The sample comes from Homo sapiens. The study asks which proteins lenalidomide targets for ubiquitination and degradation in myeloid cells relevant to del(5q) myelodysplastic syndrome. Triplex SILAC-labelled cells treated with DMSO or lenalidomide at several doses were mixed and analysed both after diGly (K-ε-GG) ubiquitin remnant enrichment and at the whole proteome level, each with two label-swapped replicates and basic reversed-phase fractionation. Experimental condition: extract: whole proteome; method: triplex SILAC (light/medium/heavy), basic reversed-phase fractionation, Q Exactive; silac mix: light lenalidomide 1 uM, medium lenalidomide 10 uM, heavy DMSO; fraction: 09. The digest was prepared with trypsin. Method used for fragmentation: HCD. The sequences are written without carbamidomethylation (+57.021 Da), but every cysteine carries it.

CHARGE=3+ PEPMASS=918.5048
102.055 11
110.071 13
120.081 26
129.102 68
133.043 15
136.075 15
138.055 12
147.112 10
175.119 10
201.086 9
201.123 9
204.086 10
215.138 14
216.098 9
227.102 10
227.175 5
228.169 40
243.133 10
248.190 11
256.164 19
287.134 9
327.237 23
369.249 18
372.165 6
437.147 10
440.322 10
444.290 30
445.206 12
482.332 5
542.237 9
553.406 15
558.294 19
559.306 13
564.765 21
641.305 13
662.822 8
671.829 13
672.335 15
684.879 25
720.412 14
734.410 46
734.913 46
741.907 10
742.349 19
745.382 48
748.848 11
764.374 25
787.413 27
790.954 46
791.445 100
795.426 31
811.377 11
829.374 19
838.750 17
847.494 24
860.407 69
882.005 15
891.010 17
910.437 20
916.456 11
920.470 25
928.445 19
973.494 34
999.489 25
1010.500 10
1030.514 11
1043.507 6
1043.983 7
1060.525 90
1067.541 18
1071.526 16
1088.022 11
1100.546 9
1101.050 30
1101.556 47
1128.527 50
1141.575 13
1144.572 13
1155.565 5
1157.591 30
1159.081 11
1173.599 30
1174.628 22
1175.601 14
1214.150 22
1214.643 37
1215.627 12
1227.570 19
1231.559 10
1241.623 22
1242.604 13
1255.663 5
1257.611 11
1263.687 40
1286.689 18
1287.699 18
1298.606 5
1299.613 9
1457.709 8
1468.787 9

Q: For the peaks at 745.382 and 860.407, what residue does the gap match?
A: Spacing 115.025 -> aspartate (D), residue mass 115.027.

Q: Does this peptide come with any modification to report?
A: Negative.

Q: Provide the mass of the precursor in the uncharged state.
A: 2752.493 Da, found by subtracting 1.00728 from the m/z and multiplying the difference by 3.

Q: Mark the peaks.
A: y1 +R = 175.119 | y4 +GIV = 444.290 | y7 +GED = 745.382 | y8 +D = 860.407 | y9 +I = 973.494 | y10 +S = 1060.525 | y11 +L = 1173.599 | y12 +L = 1286.689 | y21++ = 1101.050 | y22++ +L = 1157.591 | y23++ +I = 1214.150 | y24++ +V = 1263.687 | b2 +VK = 228.169 | b3 +V = 327.237 | b4 +I = 440.322 | b5 +L = 553.406 | b13++ = 684.879 | b14++ +V = 734.410 | b15++ +L = 790.954 | b16++ +L = 847.494 | b17++ +S = 891.010 | y10-NH3 = 1043.507 | b17-H2O++ = 882.005 | b23-NH3++ = 1175.601 | immonium E = 102.055 | b14++ 13C = 734.913 | y21++ 13C = 1101.556 | y23++ 13C = 1214.643 | y12 13C = 1287.699

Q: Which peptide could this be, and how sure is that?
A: VKVILGEDREATGVLLSIDGEDGIVR
Certainty: 99%